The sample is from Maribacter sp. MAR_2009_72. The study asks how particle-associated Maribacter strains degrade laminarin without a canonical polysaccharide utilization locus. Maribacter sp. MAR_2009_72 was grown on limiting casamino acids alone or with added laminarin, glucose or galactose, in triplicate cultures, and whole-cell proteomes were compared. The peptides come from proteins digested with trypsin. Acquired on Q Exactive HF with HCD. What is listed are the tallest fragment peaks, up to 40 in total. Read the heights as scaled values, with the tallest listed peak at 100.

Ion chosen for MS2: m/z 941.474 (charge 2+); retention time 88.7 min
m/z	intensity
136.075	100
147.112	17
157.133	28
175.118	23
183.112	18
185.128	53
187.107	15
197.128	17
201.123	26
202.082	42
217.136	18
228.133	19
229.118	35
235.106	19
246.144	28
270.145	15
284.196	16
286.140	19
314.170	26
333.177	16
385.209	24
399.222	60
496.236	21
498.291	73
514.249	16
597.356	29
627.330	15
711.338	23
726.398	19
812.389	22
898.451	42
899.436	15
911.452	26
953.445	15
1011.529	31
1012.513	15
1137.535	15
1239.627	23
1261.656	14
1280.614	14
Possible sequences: {"AIVDVVEGDIIDFYSNL": "99%"}
PTMs: none | Molecular formula: C86H132N18O29 | Monoisotopic mass: 1880.9408 Da | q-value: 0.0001 | Order not fixed by the main ion series: A1-I2, G8-D9, I11-D12, N16-L17
Fragment annotation:
136.075 imm(Y)
157.133 a2
185.128 b2
202.082 SN internal
228.133 y2-H2O
229.118 y2-NH3
246.144 y2
284.196 b3
286.140 VEG internal
314.170 VDV internal
333.177 y3
385.209 VVEG internal
399.222 b4
496.236 y4
498.291 b5
597.356 b6
726.398 b7
898.451 b9
1011.529 b10
1239.627 b12